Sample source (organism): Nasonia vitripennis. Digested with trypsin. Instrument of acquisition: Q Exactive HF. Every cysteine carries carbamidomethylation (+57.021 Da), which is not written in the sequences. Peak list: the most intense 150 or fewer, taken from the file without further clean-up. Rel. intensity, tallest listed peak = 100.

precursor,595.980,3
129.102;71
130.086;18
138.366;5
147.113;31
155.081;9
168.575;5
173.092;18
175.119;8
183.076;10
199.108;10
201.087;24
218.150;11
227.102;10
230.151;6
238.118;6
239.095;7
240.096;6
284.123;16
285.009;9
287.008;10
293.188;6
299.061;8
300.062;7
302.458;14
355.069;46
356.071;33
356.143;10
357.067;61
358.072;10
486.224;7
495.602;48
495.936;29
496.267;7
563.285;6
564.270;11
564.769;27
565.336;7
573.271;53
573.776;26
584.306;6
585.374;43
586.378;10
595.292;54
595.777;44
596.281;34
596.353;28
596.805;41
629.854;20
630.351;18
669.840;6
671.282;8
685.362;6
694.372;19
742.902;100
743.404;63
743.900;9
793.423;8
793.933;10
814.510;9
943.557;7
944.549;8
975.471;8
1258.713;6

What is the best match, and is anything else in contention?
EATPEESVETKPAAAKK
Certainty: 99%

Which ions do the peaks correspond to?
  129.102 y1-H2O
  130.086 y1-NH3
  147.113 y1
  173.092 a2
  183.076 b2-H2O
  199.108 internal-TP
  201.087 b2
  227.102 internal-PE
  230.151 internal-TK
  284.123 b3-H2O
  293.188 y6++
  356.143 internal-PEE
  495.602 y14+++
  495.936 y14+++ isotope
  496.267 y14+++ 2nd isotope
  565.336 y11++
  585.374 y6
  586.378 y6 isotope
  629.854 y12++
  630.351 y12++ isotope
  685.362 y13-H2O++
  694.372 y13++
  742.902 y14++
  743.404 y14++ isotope
  743.900 y14++ 2nd isotope
  793.423 y15++
  814.510 y8
  943.557 y9
  1258.713 y12